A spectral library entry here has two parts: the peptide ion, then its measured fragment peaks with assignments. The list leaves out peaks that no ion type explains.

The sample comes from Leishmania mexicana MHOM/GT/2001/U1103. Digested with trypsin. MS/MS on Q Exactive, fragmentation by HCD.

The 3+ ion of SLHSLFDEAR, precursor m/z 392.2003
{246.156, 100%} = y2
{490.225, 90%} = y4
{375.198, 62%} = y3
{407.204, 48%} = b4-H2O
{338.182, 45%} = b3
{425.215, 35%} = b4
{320.171, 30%} = b3-H2O
{357.187, 28%} = y3-H2O
{225.098, 27%} = int. HS
{520.286, 21%} = b5-H2O
{207.088, 21%} = int. HS-H2O
{229.130, 21%} = y2-NH3
{637.291, 15%} = y5
{472.213, 15%} = y4-H2O
{251.150, 13%} = int. LH
{245.076, 13%} = int. DE
{201.123, 13%} = b2
{217.081, 10%} = int. DE-CO
{538.297, 8%} = b5
{473.201, 7%} = y4-NH3
{263.102, 7%} = int. FD
{397.219, 5%} = a4
Reliability: 99%

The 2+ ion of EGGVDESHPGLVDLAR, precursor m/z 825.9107
{840.493, 100%} = y8
{359.240, 23%} = y3
{977.552, 11%} = y9
{743.442, 11%} = y7
{1064.585, 10%} = y10
{783.325, 8%} = a8
{1308.658, 6%} = y12
{811.325, 5%} = b8
{793.306, 5%} = b8-H2O
{440.177, 5%} = b5-H2O
{244.093, 5%} = b3
{245.076, 5%} = int. DE
{187.108, 5%} = int. VD-CO
{474.267, 4%} = y4
{823.466, 4%} = y8-NH3
{325.149, 4%} = b4-H2O
{225.098, 3%} = int. SH
{1193.631, 3%} = y11
{573.337, 3%} = y5
{482.258, 3%} = int. PGLVD
{268.166, 3%} = int. PGL
{215.102, 3%} = int. VD
{332.108, 3%} = int. DES
{197.103, 2%} = int. SH-CO
{246.156, 2%} = y2
{367.235, 2%} = int. PGLV
{329.145, 2%} = int. GGVD
{816.901, 2%} = precursor-H2O++
{656.249, 2%} = b7-H2O
{686.421, 2%} = y6
{569.220, 1%} = b6-H2O
{235.119, 1%} = int. HP
{272.124, 1%} = int. GVD
{458.187, 1%} = b5
Reliability: 99%

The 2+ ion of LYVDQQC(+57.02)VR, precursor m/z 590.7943
{904.430, 100%} = y7
{249.160, 99%} = a2
{805.361, 95%} = y6
{690.335, 68%} = y5
{277.155, 32%} = b2
{562.278, 23%} = y4
{1067.489, 22%} = y8
{673.310, 20%} = y5-NH3
{434.217, 11%} = y3
{417.191, 10%} = y3-NH3
{274.187, 9%} = y2
{244.094, 5%} = int. DQ
{545.254, 5%} = y4-NH3
{788.340, 4%} = y6-NH3
{260.105, 4%} = int. C(+57.02)V
{887.402, 4%} = y7-NH3
{215.103, 3%} = int. VD
Reliability: 99%

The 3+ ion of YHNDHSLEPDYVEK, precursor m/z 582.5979
{750.367, 100%} = y6
{376.150, 86%} = int. PDY
{301.129, 81%} = b2
{258.145, 60%} = y2-H2O
{538.289, 39%} = y4
{276.155, 36%} = y2
{367.136, 32%} = int. HND
{377.649, 31%} = b6++
{334.132, 31%} = b5++
{530.200, 30%} = b4
{368.644, 28%} = b6-H2O++
{996.414, 23%} = b8
{273.136, 22%} = a2
{754.291, 21%} = b6
{375.225, 21%} = y3
{475.218, 21%} = int. PDYV
{604.265, 21%} = int. PDYVE
{653.311, 19%} = y5
{861.401, 16%} = y7-H2O
{867.378, 15%} = b7
{736.281, 15%} = b6-H2O
{498.713, 15%} = b8++
{600.273, 15%} = y10-NH3++
{605.256, 15%} = b10++ isotope
{639.265, 15%} = a5
{667.258, 15%} = b5
{1208.492, 14%} = b10
{604.754, 14%} = b10++
{992.483, 12%} = y8
Reliability: 99%

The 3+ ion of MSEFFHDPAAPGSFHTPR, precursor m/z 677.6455
{898.451, 100%} = y8
{801.401, 52%} = y7
{1137.581, 48%} = y11
{253.093, 42%} = int. HD
{894.343, 40%} = b7
{510.275, 26%} = y4
{272.171, 26%} = y2
{400.161, 24%} = int. FHD
{744.379, 20%} = y6
{285.134, 20%} = int. FH
{373.218, 19%} = y3
{657.350, 17%} = y5
{330.112, 17%} = b3-H2O
{449.731, 14%} = y8++
{191.084, 14%} = a2
{969.501, 14%} = y9
{1133.475, 13%} = b10
{547.227, 13%} = int. FFHD
{348.121, 12%} = b3
{1062.424, 12%} = b9
{219.079, 10%} = b2
{364.151, 10%} = int. SEF
{217.081, 10%} = int. SE
{242.113, 9%} = int. PGS
{779.315, 9%} = b6
{880.445, 9%} = y8-H2O
{284.124, 8%} = int. DPA
{627.283, 7%} = int. PGSFHT
{1252.601, 7%} = y12
{257.139, 7%} = int. FH-CO
{224.103, 6%} = int. PGS-H2O
{526.243, 6%} = int. PGSFH
{783.388, 6%} = y7-H2O
{421.182, 6%} = int. HDPA
{201.070, 6%} = b2-H2O
{240.135, 6%} = int. PAA
{751.319, 3%} = a6
{495.192, 3%} = b4
Reliability: 99%

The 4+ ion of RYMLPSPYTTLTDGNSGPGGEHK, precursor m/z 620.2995
{564.296, 100%} = b4
{748.380, 88%} = b6
{730.370, 64%} = b6-H2O
{720.386, 48%} = a6
{624.311, 42%} = y6
{536.300, 39%} = a4
{681.331, 35%} = y7
{233.128, 34%} = int. PY-CO
{451.211, 31%} = b3
{1155.501, 27%} = y12
{284.172, 24%} = y2
{768.362, 23%} = y8
{939.427, 22%} = y10
{1054.448, 22%} = y11
{187.144, 22%} = int. TL-CO
{185.093, 16%} = int. PS
{261.123, 14%} = int. PY
{980.505, 13%} = a8
{344.161, 12%} = int. PYT-H2O
{266.160, 10%} = y2-H2O
{362.172, 10%} = int. PYT
{527.256, 10%} = y5
{215.139, 10%} = int. TL
{312.658, 9%} = y6++
{1008.498, 9%} = b8
{217.082, 9%} = int. TD
{606.299, 9%} = y6-H2O
{1268.585, 9%} = y13
{445.209, 8%} = int. PSPY
{478.206, 8%} = int. PGGEH
{203.102, 8%} = int. TT
{882.400, 8%} = y9
{423.219, 7%} = b7++
{1192.581, 7%} = b10-H2O
{265.119, 4%} = int. YT
{341.144, 4%} = int. PGGE
{509.243, 4%} = y5-H2O
{1137.493, 4%} = y12-H2O
{348.156, 4%} = int. SPY
{298.176, 4%} = int. LPS
{303.147, 3%} = b2-NH3
Reliability: 99%